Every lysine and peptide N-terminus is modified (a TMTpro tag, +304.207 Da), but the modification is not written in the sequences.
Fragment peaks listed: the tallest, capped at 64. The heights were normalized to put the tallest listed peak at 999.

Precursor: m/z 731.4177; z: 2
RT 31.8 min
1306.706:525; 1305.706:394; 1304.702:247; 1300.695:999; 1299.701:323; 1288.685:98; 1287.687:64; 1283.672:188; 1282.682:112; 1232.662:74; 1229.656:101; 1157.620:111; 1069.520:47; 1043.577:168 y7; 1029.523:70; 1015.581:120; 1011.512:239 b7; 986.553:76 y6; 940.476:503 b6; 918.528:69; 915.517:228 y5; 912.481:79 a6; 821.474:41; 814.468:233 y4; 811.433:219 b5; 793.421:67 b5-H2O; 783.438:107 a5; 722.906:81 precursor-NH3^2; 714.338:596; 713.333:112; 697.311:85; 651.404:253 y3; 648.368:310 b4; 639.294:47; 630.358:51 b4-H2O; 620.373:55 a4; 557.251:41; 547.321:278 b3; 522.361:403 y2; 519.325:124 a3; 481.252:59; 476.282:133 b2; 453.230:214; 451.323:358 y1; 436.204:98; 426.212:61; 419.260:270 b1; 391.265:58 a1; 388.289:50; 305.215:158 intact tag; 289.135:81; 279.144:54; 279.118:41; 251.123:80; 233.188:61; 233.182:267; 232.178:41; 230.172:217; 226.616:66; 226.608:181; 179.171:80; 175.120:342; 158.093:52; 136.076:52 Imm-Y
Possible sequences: {"NGATYEAK": "secure, 99%"}
PTMs: only the fixed ones
Chemical formula: C52[13C]14H106N12[15N]4O20
Calculated monoisotopic mass: 1460.8120 Da
Error: +6.0 ppm
Backbone bonds with an ion: 7 of 7
Source protein: Serine protease HTRA1 (Htra1, Q9R118)
Species: Mus musculus
Order taken from the database: none

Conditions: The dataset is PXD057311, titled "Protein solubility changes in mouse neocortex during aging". The sample was sourced from Mus musculus. Experimental condition: run type: fraction series; material: neocortex; fraction: basic pH fraction 64. Enzyme: trypsin. These are HCD spectra acquired on Orbitrap Exploris 480.